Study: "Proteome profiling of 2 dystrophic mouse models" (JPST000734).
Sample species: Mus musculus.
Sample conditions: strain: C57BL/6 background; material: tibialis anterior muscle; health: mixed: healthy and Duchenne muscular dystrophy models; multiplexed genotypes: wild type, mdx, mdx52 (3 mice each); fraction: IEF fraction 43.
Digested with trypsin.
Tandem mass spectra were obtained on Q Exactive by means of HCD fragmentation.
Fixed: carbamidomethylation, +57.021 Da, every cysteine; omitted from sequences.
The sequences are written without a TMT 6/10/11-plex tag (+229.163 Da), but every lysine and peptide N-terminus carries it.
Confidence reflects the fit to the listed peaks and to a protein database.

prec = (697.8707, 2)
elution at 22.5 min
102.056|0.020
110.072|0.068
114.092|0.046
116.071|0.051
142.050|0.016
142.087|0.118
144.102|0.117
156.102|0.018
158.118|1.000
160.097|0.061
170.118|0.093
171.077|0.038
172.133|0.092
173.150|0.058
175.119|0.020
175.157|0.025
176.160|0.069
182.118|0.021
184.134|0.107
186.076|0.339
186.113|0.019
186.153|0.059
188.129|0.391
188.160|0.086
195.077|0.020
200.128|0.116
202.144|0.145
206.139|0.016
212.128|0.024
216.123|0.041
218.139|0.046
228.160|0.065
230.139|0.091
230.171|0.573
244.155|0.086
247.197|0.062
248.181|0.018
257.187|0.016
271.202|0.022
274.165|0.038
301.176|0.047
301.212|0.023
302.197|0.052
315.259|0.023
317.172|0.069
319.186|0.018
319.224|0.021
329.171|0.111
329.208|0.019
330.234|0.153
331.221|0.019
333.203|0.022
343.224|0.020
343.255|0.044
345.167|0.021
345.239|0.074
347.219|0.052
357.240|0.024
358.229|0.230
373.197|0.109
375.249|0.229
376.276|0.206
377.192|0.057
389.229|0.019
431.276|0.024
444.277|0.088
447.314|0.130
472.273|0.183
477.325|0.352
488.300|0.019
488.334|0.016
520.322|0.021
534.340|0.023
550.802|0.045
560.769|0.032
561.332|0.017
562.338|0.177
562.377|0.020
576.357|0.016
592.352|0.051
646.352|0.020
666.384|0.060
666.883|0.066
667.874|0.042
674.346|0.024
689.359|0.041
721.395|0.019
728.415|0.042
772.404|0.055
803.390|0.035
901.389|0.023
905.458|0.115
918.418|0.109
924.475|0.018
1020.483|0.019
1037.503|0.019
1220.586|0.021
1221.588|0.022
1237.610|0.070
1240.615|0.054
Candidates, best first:
* QNW(+15.99)EDTK, probable, 90%
PTMs: oxidation on W3; Elemental formula: C55[13C]8H97N13[15N]2O20; Monoisotopic mass: 1393.7243 Da; Mass error: +1.8 ppm; Explained intensity: 28%; Cleavages seen: 6 of 6; Precursor neutral mass: 1393.727 Da; Order not fixed by the main ion series: none
Fragment annotation: 102.056 = imm(E); 230.171 = whole tag; 330.234 = a1; 358.229 = b1; 376.276 = y1; 444.277 = a2; 472.273 = b2; 477.325 = y2; 592.352 = y3; 646.352 = a3; 674.346 = b3; 689.359 = p-17^2+; 721.395 = y4; 803.390 = b4; 901.389 = b5-17; 905.458 = y5-18; 918.418 = b5; 1020.483 = y6-17; 1037.503 = y6